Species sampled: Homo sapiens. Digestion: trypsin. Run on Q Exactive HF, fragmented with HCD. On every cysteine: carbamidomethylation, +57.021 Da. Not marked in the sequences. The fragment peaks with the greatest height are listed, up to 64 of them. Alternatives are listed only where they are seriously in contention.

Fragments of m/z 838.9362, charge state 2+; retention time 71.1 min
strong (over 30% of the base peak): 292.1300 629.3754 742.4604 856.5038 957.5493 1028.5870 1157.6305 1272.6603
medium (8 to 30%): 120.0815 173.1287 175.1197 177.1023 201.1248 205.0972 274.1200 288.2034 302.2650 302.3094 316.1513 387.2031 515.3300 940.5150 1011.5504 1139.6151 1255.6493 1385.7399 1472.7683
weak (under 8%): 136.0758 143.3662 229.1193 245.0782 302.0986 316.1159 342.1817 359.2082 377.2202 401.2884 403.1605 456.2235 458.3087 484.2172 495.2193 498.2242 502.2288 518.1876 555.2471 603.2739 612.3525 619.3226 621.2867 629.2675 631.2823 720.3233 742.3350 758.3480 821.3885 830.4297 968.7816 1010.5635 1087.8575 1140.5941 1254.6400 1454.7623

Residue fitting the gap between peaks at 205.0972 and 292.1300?
gap=87.0328; residue=serine (S); residue mass=87.0320

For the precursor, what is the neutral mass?
The expression (m/z − 1.00728) × 2 evaluates to 1675.858 Da.

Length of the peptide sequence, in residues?
16 amino acid residues.

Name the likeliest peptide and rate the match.
GFSLDEATNLNGGLLR, very strong, 99%

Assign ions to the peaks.
120.0815 -> F immonium | 173.1287 -> SL-CO internal | 175.1197 -> y1 | 177.1023 -> a2 | 201.1248 -> SL internal | 205.0972 -> b2 | 229.1193 -> LD internal | 245.0782 -> DE internal | 274.1200 -> b3-H2O | 288.2034 -> y2 | 292.1300 -> b3 | 316.1159 -> DEA internal | 316.1513 -> SLD internal | 387.2031 -> b4-H2O | 401.2884 -> y3 | 458.3087 -> y4 | 502.2288 -> b5-H2O | 515.3300 -> y5 | 612.3525 -> y6-NH3 | 629.3754 -> y6 | 720.3233 -> b7 | 742.4604 -> y7 | 830.4297 -> p-NH3 2+ | 856.5038 -> y8 | 940.5150 -> y9-NH3 | 957.5493 -> y9 | 1011.5504 -> y10-NH3 | 1028.5870 -> y10 | 1139.6151 -> y11-H2O | 1140.5941 -> y11-NH3 | 1157.6305 -> y11 | 1254.6400 -> y12-H2O | 1272.6603 -> y12 | 1385.7399 -> y13 | 1454.7623 -> y14-H2O | 1472.7683 -> y14

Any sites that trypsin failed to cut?
No site was missed.